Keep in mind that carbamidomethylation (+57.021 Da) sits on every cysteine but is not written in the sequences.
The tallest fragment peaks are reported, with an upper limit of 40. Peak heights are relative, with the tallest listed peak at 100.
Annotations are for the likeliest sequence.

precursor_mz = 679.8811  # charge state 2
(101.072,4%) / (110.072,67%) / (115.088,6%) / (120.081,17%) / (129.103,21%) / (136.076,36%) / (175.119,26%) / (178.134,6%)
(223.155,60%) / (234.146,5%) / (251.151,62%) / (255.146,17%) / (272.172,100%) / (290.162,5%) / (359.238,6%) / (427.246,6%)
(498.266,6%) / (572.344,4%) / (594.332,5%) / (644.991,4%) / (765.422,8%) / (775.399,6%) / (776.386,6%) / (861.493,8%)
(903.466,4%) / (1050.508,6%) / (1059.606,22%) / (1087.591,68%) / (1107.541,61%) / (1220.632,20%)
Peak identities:
175.119  y1 +R
272.172  y2 +P
498.266  y4 +PE
765.422  y7 +PAV
594.332  b6
861.493  b9 +PAV
1087.591  b11 +PE
255.146  y2-NH3
101.072  imm Q
Candidate peptides:
#1 (-17.03)-QAALARPAVPEPR | 0.90
Mods: cyclisation to pyroglutamate on the N-terminus; Precursor mass error: +0.7 ppm; Intensity explained: 36%; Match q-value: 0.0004; From protein: Uncharacterized protein MISP3 (MISP3, Q96FF7); Protein positions: 76-88; Measured neutral mass: 1357.748 Da
Apparently also in the isolation window: HLGFQSAEEALR, 2+, precursor 679.35. Ions: b2 251.151, y3 359.238, y7 775.399, y10 1107.541, y11 1220.632

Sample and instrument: The sample under study is from Homo sapiens. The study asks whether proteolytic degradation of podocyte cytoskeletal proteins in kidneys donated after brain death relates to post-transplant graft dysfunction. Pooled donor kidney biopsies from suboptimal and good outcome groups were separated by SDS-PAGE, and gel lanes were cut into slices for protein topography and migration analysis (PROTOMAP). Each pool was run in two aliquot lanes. Recorded for this sample: run type: fraction series; material: kidney cortex biopsy, pooled; fraction: gel slice 18. Digestion was done with trypsin. Mass spectrometer used: Q Exactive HF.